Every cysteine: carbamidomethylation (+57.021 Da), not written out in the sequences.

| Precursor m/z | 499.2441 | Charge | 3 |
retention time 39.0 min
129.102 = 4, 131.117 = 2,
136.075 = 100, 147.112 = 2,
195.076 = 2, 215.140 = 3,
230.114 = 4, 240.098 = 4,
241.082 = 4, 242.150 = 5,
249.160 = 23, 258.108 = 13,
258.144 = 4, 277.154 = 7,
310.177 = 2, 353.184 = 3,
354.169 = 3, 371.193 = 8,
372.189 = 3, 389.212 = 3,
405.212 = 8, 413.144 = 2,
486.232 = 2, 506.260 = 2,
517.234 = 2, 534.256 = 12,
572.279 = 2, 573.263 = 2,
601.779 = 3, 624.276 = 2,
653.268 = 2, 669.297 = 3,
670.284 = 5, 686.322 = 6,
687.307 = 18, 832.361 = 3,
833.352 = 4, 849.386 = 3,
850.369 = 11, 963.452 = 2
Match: YLQEIYNS(-18.01)NNQK, fairly confident
Chemical formula: C66H98N18O22; Theoretical neutral mass: 1494.7103 Da; Share of listed intensity explained: 78%; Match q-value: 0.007; Species: Homo sapiens; Stretches of unproven order: Y1-L2, S8-N9, N10-Q11
Assigned peaks:
147.11: y1
389.21: y3
572.28: y5
686.32: y6
849.39: y7
277.15: b2
405.21: b3
534.26: b4
129.10: y1-H2O
258.14: y2-NH3
372.19: y3-NH3
486.23: y4-NH3
669.30: y6-NH3
832.36: y7-NH3
601.78: y10-NH3(2+)
517.23: b4-NH3
249.16: a2
506.26: a4
230.11: int QE-CO
240.10: int QE-H2O
242.15: int LQ
258.11: int QE
353.18: int LQE-H2O
371.19: int LQE
136.08: Y immonium

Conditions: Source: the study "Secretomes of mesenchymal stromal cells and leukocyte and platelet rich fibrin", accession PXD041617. Species: Homo sapiens. Conditions of this sample: material: L-PRF conditioned medium; extract: conditioned medium, 3 kDa ultrafiltration. The protease here was trypsin. Spectra were acquired by HCD fragmentation; the instrument was LTQ Orbitrap Elite.